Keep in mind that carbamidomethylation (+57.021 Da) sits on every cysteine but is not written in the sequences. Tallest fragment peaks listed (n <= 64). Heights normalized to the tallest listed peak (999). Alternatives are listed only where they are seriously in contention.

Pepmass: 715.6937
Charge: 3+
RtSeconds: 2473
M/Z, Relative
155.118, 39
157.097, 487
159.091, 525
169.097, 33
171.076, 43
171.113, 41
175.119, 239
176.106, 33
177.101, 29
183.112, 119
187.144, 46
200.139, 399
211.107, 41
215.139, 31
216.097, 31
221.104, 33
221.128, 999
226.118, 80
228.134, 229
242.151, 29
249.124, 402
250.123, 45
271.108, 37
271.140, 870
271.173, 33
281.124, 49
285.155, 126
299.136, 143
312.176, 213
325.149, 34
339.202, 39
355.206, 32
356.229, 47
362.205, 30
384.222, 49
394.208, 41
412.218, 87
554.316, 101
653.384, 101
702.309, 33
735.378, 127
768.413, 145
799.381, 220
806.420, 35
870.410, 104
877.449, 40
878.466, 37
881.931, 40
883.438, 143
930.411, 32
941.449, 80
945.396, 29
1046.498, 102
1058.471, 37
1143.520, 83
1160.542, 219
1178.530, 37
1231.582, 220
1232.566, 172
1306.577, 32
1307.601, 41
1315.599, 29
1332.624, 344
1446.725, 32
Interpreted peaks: 157.097 is b2; 175.119 is y1; 216.097 is internal GAS; 242.151 is internal LGA; 271.140 is b3; 285.155 is internal NLG; 312.176 is y2; 356.229 is a4; 384.222 is b4; 554.316 is y4; 653.384 is y5; 768.413 is y6; 883.438 is y7; 1046.498 is y8; 1143.520 is y9-NH3; 1160.542 is y9; 1231.582 is y10; 1315.599 is y11-NH3; 1332.624 is y11
Best candidate: GVNLGASTITANYDDVNKHR
Match probability: 0.99
Also possible: none
Elemental formula: C90H145N29O32
Mass error: -0.8 ppm
Explained intensity: 43%
Protein: Bifunctional protein GlmU (glmU, A0AAD3ZY69)
Position in protein: 381-400
Stretches of unproven order: G1-V2, G5-I9, N17-K18

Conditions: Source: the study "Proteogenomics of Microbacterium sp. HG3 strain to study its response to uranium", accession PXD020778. Sample origin: Microbacterium sp. Proteins were separated by SDS-PAGE, gel bands were excised and digested with trypsin, and peptides were analysed by nanoLC-MS/MS with a 180-min gradient on a Q Exactive HF. Enzymatic digestion was performed using trypsin. MS instrument: Q Exactive HF.